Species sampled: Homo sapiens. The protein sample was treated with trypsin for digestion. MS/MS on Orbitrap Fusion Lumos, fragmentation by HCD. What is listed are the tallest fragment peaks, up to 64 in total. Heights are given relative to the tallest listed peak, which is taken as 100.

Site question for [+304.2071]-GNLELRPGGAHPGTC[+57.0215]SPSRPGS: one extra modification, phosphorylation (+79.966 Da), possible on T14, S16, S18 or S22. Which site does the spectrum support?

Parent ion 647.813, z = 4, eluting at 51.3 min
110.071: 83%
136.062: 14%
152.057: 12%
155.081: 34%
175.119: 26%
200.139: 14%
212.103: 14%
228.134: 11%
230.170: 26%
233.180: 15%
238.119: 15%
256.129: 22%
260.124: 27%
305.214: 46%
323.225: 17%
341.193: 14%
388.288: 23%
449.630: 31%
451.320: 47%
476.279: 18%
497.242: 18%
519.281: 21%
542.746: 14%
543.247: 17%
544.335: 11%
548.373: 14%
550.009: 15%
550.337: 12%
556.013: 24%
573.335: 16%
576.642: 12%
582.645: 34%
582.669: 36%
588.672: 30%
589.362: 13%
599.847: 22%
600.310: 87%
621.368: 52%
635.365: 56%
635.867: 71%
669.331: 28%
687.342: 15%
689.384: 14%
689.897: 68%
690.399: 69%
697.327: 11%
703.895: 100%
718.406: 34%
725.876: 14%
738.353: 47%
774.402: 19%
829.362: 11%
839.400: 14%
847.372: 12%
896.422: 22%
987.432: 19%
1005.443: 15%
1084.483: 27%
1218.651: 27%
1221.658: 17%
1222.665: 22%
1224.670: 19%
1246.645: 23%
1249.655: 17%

T14 bears the modification, and the peptide is [+304.2071]-GNLELRPGGAHPGT[+79.9663]C[+57.0215]SPSRPGS. The signal assigned to y7 at 687.342 and y8 at 847.372 is compatible with T14 and not with S16. With the modification on T14 there is a fit to y6 at 600.310, y7 at 687.342 and y8 at 847.372; with it on S18 there is not. The site that agrees with y3 at 260.124, y6 at 600.310 and y7 at 687.342 is T14 and not S22.

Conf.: 95%
Ion assignments:
110.071 immonium H
212.103 internal PGG
260.124 y3
305.214 cleaved tag
341.193 internal PSR
476.279 b2
542.746 y11-H3PO4^2
543.247 y11-H3PO4^2 iso1
589.362 b3
599.847 b9^2
600.310 y6
635.365 b10^2
635.867 b10^2 iso1
669.331 y7-H2O
687.342 y7
703.895 b11^2
718.406 b4
829.362 y8-H2O
847.372 y8
987.432 y10-H3PO4
1084.483 y11-H3PO4